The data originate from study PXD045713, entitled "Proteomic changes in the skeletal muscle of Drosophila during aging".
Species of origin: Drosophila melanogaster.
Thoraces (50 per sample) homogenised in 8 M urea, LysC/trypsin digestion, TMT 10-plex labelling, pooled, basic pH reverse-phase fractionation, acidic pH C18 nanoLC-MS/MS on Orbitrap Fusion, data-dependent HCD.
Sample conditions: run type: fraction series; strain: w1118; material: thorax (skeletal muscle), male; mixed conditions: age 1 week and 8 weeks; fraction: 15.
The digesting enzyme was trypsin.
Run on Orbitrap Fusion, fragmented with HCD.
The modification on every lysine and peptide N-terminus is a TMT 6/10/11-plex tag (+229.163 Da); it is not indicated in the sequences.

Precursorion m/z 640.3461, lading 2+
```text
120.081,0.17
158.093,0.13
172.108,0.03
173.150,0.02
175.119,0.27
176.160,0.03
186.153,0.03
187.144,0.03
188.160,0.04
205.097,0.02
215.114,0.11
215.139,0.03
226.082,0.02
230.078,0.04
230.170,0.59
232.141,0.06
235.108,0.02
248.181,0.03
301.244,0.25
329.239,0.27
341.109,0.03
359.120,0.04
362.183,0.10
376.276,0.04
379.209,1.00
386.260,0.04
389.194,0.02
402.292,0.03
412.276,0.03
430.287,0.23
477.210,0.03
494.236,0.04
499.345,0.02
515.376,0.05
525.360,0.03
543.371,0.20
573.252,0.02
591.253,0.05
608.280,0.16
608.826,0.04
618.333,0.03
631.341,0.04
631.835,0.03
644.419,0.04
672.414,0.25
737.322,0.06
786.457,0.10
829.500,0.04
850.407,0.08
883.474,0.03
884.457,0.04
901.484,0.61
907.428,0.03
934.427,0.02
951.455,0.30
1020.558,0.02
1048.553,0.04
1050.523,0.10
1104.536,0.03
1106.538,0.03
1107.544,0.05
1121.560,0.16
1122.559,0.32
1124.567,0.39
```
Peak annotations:
m/z 175.12: y1 +R
m/z 232.14: y2 +G
m/z 379.21: y3 +F
m/z 494.24: y4 +D
m/z 608.28: y5 +N
m/z 737.32: y6 +E
m/z 850.41: y7 +L
m/z 951.46: y8 +T
m/z 329.24: b1 +V
m/z 430.29: b2 +T
m/z 543.37: b3 +L
m/z 672.41: b4 +E
m/z 786.46: b5 +N
m/z 901.48: b6 +D
m/z 1048.55: b7 +F
m/z 158.09: y1-NH3
m/z 215.11: y2-NH3
m/z 362.18: y3-NH3
m/z 477.21: y4-NH3
m/z 591.25: y5-NH3
m/z 934.43: y8-NH3
m/z 412.28: b2-H2O
m/z 525.36: b3-H2O
m/z 883.47: b6-H2O
m/z 884.46: b6-NH3
m/z 301.24: a1
m/z 402.29: a2
m/z 515.38: a3
m/z 644.42: a4
m/z 1020.56: a7
m/z 631.34: p-H2O++
m/z 631.84: p-NH3++
m/z 187.14: int(TL-CO)
m/z 205.10: int(FG)
m/z 215.14: int(TL)
m/z 230.08: int(ND)
m/z 341.11: int(END-H2O)
m/z 359.12: int(END)
m/z 120.08: Imm-F
m/z 230.17: whole tag
Peptide call: VTLENDFGR (99%)
Modified residues: only the fixed ones | Molecular formula: C53[13C]4H91N14[15N]O18 | Theoretical neutral mass: 1278.6771 Da | Error: +0.4 ppm | Intensity explained: 78% | Protein match: Stretchin-Mlck, isoform U (Strn-Mlck, A0A0B4KG35) | Organism: Drosophila melanogaster | Stretches of unproven order: none